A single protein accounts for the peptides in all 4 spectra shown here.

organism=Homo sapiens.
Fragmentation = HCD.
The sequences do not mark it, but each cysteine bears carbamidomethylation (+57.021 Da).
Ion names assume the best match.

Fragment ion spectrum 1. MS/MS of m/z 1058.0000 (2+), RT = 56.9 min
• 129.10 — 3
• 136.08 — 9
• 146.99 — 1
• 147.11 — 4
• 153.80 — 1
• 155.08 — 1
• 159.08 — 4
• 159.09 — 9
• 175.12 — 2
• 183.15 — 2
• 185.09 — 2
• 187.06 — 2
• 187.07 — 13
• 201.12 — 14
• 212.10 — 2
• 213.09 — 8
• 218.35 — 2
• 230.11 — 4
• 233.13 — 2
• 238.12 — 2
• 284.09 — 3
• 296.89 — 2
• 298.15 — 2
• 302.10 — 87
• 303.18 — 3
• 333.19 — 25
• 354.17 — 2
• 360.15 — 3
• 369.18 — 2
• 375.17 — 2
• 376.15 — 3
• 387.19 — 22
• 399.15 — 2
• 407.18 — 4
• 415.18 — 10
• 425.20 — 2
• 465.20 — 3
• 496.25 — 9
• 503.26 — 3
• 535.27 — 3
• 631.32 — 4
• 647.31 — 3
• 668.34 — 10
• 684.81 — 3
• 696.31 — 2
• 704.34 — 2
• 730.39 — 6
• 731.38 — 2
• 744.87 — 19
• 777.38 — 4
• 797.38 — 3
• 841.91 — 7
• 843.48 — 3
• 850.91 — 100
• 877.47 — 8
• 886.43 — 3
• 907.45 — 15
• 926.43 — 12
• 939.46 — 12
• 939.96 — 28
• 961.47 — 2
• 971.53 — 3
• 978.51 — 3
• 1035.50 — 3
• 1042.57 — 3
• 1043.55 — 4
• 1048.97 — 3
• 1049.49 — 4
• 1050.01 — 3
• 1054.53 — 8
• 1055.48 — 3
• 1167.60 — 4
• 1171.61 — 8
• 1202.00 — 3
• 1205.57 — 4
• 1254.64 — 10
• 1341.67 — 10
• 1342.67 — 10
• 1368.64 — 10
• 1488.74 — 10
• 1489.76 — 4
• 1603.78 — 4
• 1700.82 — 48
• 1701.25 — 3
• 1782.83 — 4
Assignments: {"y1 +K": 147.11, "y2 +W": 333.19, "y3 +Y": 496.25, "y5 +TA": 668.34, "y6 +E": 797.38, "y7 +E": 926.43, "y8 +K": 1054.53, "y9 +L": 1167.60, "y10 +S": 1254.64, "y11 +S": 1341.67, "y12 +F": 1488.74, "y12^2": 744.87, "y13 +D": 1603.78, "y14 +P": 1700.82, "y14^2": 850.91, "y15^2 +I": 907.45, "b2 +GE": 187.07, "b3 +D": 302.10, "b4 +I": 415.18, "y1-H2O": 129.10, "y14-H2O^2": 841.91, "b3-H2O": 284.09, "a2": 159.08, "a4": 387.19, "precursor-NH3^2": 1049.49, "int(PD-CO)": 185.09, "int(SL)": 201.12, "int(PD)": 213.09, "int(PDF)": 360.15, "int(ETAY)": 465.20, "int(PDFSSL)": 647.31, "imm. Y": 136.08, "imm. W": 159.09, "y11+i": 1342.67}
Top hit: GEDIPDFSSLKEETAYWK
Estimated probability: 0.99

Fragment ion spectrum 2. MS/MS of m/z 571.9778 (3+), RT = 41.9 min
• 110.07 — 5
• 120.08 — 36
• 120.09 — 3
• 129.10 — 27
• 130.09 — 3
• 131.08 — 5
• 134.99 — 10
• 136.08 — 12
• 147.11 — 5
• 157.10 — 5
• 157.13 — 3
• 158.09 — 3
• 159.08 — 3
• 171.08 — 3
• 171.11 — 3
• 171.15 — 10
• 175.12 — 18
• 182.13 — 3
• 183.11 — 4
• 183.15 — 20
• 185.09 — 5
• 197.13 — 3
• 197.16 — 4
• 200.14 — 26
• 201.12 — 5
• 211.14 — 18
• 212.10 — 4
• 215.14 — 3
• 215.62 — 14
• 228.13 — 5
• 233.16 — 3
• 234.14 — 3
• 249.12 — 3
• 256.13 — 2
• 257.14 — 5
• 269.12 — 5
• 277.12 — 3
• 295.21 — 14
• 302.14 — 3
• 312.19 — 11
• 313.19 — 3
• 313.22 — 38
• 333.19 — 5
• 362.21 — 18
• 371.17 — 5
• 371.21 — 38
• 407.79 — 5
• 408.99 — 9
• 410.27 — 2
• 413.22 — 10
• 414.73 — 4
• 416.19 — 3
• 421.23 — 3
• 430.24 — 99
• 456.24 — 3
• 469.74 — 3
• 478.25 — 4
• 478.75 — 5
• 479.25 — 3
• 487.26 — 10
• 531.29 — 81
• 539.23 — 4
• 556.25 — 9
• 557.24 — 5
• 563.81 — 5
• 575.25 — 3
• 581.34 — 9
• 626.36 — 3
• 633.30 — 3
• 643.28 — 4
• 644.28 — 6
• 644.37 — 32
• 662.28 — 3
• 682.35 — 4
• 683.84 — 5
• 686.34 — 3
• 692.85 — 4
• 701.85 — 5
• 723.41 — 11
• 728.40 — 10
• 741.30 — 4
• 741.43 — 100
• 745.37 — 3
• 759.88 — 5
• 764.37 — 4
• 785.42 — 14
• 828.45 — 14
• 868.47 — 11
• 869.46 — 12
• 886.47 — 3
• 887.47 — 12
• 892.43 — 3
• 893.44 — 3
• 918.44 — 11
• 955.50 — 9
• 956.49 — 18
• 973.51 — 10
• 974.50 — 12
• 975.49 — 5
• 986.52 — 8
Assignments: {"y1 +R": 175.12, "y3 +SA": 333.19, "y4 +P": 430.24, "y4^2": 215.62, "y5 +T": 531.29, "y6 +L": 644.37, "y7 +P": 741.43, "y7^2": 371.21, "y8 +S": 828.45, "y8^2": 414.73, "y10 +GT": 986.52, "b2 +KA": 200.14, "b3 +I": 313.22, "b4 +P": 410.27, "b6 +NG": 581.34, "b7 +F": 728.40, "b8 +G": 785.42, "b9 +T": 886.47, "b10 +S": 973.51, "b10^2": 487.26, "y1-NH3": 158.09, "y4-NH3": 413.22, "y5-H2O^2": 257.14, "y6-H2O": 626.36, "y7-H2O": 723.41, "y7-H2O^2": 362.21, "y9-H2O^2": 456.24, "y14-NH3^2": 692.85, "b2-H2O": 182.13, "b2-NH3": 183.11, "b3-H2O": 295.21, "b4-NH3^2": 197.13, "b9-H2O": 868.47, "b9-NH3": 869.46, "b10-H2O": 955.50, "b10-NH3": 956.49, "b10-H2O^2": 478.25, "b10-NH3^2": 478.75, "int(GT-CO)": 131.08, "int(SP-CO)": 157.10, "int(GT)": 159.08, "int(IP-CO)": 183.15, "int(SP)": 185.09, "int(IP)": 211.14, "int(PN)": 212.10, "int(LT)": 215.14, "int(PSA)": 256.13, "int(PNG)": 269.12, "int(PLT)": 312.19, "int(PNGF)": 416.19, "imm. F": 120.08}
Top hit: KAIPNGFGTSPLTPSAR
Estimated probability: 0.90

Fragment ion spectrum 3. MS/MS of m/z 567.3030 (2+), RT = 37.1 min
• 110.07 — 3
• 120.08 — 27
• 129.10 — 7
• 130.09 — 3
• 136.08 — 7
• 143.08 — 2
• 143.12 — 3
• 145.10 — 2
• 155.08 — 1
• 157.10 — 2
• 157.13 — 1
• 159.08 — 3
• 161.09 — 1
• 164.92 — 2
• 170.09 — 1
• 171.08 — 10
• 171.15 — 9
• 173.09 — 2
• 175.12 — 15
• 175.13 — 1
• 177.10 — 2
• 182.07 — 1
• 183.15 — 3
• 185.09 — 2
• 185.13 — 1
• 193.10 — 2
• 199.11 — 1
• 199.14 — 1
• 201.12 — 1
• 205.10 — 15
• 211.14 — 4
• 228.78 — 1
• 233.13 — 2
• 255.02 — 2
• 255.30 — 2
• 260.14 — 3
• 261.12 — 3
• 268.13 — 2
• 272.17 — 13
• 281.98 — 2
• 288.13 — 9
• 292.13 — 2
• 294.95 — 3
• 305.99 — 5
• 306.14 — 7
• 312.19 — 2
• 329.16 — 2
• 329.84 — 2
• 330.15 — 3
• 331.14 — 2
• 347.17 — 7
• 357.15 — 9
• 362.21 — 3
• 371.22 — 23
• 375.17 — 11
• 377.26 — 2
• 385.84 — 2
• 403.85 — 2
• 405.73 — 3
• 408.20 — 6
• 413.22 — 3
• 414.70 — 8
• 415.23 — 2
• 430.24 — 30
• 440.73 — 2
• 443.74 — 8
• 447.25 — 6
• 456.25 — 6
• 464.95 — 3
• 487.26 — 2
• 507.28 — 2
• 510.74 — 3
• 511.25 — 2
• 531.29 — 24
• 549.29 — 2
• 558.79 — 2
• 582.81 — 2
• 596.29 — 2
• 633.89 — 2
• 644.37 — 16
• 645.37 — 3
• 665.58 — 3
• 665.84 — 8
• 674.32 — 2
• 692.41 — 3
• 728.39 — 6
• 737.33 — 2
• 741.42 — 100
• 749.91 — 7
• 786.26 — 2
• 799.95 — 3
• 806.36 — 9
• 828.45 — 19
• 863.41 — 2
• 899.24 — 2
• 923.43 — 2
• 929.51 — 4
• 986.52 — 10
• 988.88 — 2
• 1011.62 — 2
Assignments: {"y1 +R": 175.12, "y4 +PSA": 430.24, "y5 +T": 531.29, "y6 +L": 644.37, "y7 +P": 741.42, "y7^2": 371.22, "y8 +S": 828.45, "y9 +T": 929.51, "y10 +G": 986.52, "b2 +FG": 205.10, "b3 +T": 306.14, "y4-NH3": 413.22, "y7-H2O^2": 362.21, "y8-H2O^2": 405.73, "y9-H2O^2": 456.25, "b3-H2O": 288.13, "b4-H2O": 375.17, "a2": 177.10, "precursor-NH3^2": 558.79, "int(SP-CO)": 157.10, "int(GT)": 159.08, "int(PL-CO)": 183.15, "int(SP)": 185.09, "int(TP)": 199.11, "int(PL)": 211.14, "int(PLT)": 312.19, "imm. F": 120.08}
Top hit: FGTSPLTPSAR
Estimated probability: 0.99

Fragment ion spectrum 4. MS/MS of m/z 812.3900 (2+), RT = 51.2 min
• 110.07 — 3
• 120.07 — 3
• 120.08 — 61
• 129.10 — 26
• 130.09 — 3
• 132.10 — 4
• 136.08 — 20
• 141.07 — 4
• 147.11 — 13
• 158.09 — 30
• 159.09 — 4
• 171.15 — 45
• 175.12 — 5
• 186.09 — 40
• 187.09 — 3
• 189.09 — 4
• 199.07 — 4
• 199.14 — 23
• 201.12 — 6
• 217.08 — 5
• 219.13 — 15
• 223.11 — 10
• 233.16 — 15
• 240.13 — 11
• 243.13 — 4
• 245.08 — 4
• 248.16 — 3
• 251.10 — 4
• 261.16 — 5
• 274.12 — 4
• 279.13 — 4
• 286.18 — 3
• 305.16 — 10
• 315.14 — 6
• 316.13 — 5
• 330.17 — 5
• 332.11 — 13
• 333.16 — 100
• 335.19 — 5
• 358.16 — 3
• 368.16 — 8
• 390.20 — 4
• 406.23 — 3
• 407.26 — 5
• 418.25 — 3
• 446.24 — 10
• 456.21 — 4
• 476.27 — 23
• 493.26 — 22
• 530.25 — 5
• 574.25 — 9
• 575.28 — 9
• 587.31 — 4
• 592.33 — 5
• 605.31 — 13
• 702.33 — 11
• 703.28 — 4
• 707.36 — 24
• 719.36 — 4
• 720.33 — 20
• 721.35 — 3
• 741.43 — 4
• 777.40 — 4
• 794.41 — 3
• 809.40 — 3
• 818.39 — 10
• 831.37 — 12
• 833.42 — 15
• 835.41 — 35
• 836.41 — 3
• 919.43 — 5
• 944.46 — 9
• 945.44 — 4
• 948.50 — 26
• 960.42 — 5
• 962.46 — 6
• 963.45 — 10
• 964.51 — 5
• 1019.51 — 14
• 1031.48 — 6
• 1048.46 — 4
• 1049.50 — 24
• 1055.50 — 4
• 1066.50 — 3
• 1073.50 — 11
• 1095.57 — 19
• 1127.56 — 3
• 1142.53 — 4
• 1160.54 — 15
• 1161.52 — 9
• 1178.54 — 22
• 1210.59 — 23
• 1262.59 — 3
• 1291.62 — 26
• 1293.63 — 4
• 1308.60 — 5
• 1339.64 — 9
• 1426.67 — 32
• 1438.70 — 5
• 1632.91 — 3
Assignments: {"y1 +L": 132.10, "y2 +S": 219.13, "y4 +KE": 476.27, "y5 +E": 605.31, "y6 +D": 720.33, "y7 +L": 833.42, "y8 +E": 962.46, "y9 +S": 1049.50, "y10 +E": 1178.54, "y11 +L": 1291.62, "y12 +F": 1438.70, "b2 +NA": 186.09, "b3 +F": 333.16, "b4 +L": 446.24, "b5 +E": 575.28, "y2-H2O": 201.12, "y3-H2O": 330.17, "y5-H2O": 587.31, "y6-H2O": 702.33, "y8-H2O": 944.46, "y8-NH3": 945.44, "y9-H2O": 1031.48, "y10-H2O": 1160.54, "y10-NH3": 1161.52, "b3-H2O": 315.14, "b3-NH3": 316.13, "a2": 158.09, "a3": 305.16, "a4": 418.25, "int(ES-CO)": 189.09, "int(ES-H2O)": 199.07, "int(ES)": 217.08, "int(FL-CO)": 233.16, "int(LE)": 243.13, "int(DE)": 245.08, "int(FL)": 261.16, "int(ELD)": 358.16, "int(FLE)": 390.20, "imm. F": 120.08}
Top hit: NAFLESELDEKESL
Estimated probability: 0.99

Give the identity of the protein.
Nuclear distribution protein nudE-like 1 (NDEL1, Q9GZM8).

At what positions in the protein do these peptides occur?
GEDIPDFSSLKEETAYWK (3-20), NAFLESELDEKESL (150-163), KAIPNGFGTSPLTPSAR (233-249), FGTSPLTPSAR (239-249).

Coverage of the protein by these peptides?
A total of 49 of 345 residues (14%).